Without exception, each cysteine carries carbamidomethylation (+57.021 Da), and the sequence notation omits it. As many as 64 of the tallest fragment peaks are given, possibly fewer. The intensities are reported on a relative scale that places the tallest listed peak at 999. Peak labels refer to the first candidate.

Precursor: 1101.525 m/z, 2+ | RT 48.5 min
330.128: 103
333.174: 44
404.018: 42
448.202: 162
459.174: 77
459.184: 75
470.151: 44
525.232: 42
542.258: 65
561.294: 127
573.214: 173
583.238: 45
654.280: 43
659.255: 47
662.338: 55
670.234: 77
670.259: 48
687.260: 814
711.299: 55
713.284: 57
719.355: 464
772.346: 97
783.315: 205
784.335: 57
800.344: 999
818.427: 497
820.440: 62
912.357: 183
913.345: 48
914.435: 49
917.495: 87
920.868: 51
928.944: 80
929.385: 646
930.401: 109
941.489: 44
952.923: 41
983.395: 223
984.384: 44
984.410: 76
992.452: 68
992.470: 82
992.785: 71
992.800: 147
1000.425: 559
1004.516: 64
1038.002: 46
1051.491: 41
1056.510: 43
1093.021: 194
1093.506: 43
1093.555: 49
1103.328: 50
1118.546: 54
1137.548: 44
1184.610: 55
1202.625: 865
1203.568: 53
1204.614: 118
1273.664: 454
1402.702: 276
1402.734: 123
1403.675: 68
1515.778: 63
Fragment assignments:
333.174 → y3 +GEK
448.202 → y4 +D
561.294 → y5 +I
662.338 → y6 +T
719.355 → y7 +G
818.427 → y8 +V
917.495 → y9 +V
1004.516 → y10 +S
1202.625 → y12 +PT
1273.664 → y13 +A
1402.702 → y14 +E
1515.778 → y15 +I
330.128 → b3 +(+42.01)-SAE
459.174 → b4 +E
573.214 → b5 +N
687.260 → b6 +N
800.344 → b7 +I
929.385 → b8 +E
1000.425 → b9 +A
1184.610 → y12-H2O
992.470 → y19-H2O^2+
670.234 → b6-NH3
783.315 → b7-NH3
912.357 → b8-NH3
983.395 → b9-NH3
772.346 → a7
1093.021 → precursor-NH3^2+
Ranked matches: {"(+42.01)-SAEENNIEAPTSVVGTIDGEK": 0.99}
Chemical formula: C91H148N24O39 | Matched intensity: 77% | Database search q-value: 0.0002 | Organism: Candidatus Lokiarchaeum | Precursor neutral mass: 2201.035 Da

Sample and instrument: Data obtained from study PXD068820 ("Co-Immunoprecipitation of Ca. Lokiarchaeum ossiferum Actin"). Sample species: Candidatus Lokiarchaeum ossiferum. Recorded for this sample: material: formaldehyde-crosslinked cell lysate; treatment: anti-Lokiactin antibody pull-down; extract: immunoprecipitation, on-bead digest. Protease for the digest: trypsin. Acquisition was done on timsTOF HT.